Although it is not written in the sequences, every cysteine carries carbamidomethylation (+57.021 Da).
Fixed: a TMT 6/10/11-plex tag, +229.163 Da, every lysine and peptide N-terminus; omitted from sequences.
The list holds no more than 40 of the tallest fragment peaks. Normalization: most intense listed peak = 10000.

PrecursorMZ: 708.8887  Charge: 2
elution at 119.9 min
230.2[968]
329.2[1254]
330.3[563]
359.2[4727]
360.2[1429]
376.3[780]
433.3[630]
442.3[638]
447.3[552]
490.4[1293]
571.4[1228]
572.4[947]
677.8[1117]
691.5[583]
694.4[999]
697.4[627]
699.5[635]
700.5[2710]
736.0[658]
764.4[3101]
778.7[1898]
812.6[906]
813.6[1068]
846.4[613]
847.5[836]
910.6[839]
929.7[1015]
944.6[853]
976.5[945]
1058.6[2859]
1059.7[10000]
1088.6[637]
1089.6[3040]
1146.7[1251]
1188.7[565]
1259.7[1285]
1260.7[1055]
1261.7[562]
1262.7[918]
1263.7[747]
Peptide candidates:
1) VLEQIMDSPR (0.99)
Chemical formula: C58[13C]4H106N15[15N]O19S | Monoisotopic mass: 1415.7645 Da | Error: -1.2 ppm | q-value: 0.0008 | Protein: RPA-related protein RADX (RADX, Q6NSI4) | Measured neutral mass: 1415.763 Da | Order taken from the database: M6-D7, S8-R10
Marked peaks: 359.2 y3 | 1058.6 b7 | 360.2 y3 13C | 329.2 b1 | 571.4 b3 | 812.6 b5 | 442.3 b2 | 1088.6 y9 | 699.5 b4 | 846.4 y7

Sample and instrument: Sample species: Homo sapiens. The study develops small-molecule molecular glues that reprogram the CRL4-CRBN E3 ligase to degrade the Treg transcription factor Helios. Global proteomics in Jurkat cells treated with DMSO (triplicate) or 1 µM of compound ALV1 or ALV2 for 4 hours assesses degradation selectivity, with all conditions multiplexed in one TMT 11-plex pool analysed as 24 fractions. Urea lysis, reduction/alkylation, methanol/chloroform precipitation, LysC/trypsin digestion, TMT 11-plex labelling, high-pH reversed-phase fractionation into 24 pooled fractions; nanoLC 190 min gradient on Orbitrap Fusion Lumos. Conditions of this sample: run type: fraction series; strain: Jurkat; material: cells; health: T-cell acute lymphoblastic leukemia cell line; time: 4 hours; tmt channels: vehicle (DMSO) x3, ALV1 1 µM, ALV2 1 µM; fraction: 22. Proteolysis was carried out with trypsin. MS2 spectra: CID, acquired on Orbitrap Fusion Lumos. MS2 resolution: low (0.5 m/z tolerance).